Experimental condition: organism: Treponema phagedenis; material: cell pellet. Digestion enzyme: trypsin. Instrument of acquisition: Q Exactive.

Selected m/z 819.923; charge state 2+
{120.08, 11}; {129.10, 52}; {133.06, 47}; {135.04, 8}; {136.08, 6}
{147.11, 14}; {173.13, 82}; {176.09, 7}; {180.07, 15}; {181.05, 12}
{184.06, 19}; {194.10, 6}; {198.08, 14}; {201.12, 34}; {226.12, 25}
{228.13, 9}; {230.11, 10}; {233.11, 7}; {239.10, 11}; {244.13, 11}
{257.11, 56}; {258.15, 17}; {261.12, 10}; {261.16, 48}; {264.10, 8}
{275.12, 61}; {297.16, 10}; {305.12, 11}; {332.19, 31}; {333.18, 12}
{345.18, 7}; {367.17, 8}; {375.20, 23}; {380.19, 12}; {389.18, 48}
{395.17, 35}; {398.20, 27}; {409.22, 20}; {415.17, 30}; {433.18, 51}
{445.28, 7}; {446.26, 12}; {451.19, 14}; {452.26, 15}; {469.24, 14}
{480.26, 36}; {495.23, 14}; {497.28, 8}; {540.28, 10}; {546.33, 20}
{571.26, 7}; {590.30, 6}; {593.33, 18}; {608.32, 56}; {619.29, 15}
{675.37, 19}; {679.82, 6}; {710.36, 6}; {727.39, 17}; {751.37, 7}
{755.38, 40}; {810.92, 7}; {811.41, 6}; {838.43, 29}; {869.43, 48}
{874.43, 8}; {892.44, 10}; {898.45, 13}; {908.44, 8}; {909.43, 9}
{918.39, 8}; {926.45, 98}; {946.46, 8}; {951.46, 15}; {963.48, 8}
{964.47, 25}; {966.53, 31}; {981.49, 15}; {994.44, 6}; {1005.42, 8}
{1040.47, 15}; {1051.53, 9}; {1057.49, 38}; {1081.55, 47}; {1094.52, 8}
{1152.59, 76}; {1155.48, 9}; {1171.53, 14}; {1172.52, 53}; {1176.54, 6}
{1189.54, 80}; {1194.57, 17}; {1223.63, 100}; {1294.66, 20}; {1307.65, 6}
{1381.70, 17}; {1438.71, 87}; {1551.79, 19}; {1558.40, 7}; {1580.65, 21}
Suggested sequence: SLGSAAADKYETLANK 0.99
PTMs: none; Elemental formula: C70H115N19O26; Monoisotopic mass: 1637.8261 Da; Measured neutral mass: 1637.831 Da; Peptide ends: one end was not made by the enzyme
Marked peaks:
1223.63: y(11)
1438.71: y(14)
173.13: a(2)
1152.59: y(10)
129.10: y(1)-H2O
261.16: y(2)
1081.55: y(9)
201.12: b(2)
332.19: y(3)
966.53: y(8)
838.43: y(7)
398.20: b(5)-H2O
964.47: b(10)
1294.66: y(12)
546.33: y(5)
675.37: y(6)
1551.79: y(15)
1381.70: y(13)
1194.57: b(12)
258.15: b(3)
469.24: b(6)-H2O
147.11: y(1)
244.13: y(2)-NH3
540.28: b(7)-H2O
230.11: internal SAA
946.46: b(10)-H2O
345.18: b(4)
445.28: y(4)
810.92: parent-H2O++
1307.65: b(13)
811.41: parent-NH3++
136.08: immonium Y